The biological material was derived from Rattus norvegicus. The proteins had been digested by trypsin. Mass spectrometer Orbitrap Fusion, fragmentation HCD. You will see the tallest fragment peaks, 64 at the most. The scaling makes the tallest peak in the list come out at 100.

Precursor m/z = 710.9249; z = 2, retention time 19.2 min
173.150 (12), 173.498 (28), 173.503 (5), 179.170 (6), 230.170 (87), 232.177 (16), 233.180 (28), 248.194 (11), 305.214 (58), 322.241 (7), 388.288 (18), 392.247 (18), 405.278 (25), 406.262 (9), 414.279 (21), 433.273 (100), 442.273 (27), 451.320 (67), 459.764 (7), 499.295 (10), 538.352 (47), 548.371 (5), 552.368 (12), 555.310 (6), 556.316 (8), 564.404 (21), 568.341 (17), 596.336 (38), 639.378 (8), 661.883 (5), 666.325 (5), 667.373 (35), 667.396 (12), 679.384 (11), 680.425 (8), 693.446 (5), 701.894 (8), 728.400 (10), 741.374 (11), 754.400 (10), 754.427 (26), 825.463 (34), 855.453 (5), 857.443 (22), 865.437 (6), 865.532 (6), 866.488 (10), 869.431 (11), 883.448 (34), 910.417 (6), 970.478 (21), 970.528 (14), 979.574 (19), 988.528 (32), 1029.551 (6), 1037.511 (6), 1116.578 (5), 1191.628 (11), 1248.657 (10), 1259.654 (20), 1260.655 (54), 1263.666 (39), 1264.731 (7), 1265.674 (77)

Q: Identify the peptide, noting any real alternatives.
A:
1. [+304.2071]-HGGTAELK[+304.2071] | 99%

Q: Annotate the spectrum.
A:
m/z 305.21: intact tag
m/z 414.28: a1
m/z 433.27: y5²⁺
m/z 442.27: b1
m/z 451.32: y1
m/z 499.30: b2
m/z 556.32: b3
m/z 564.40: y2
m/z 693.45: y3
m/z 728.40: b5
m/z 857.44: b6
m/z 865.53: y5
m/z 970.53: b7
m/z 979.57: y7

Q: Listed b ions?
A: b1, b2, b3, b5, b6 and b7.

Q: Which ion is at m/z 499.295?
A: The peak at m/z 499.295 is the ion b2, which here means the first 2 residues (HG), charge 1+.

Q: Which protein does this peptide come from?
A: Semaphorin-4D (Sema4d, A0A8I6G5Q1), residues 568 to 575 (shared; other genes: 1).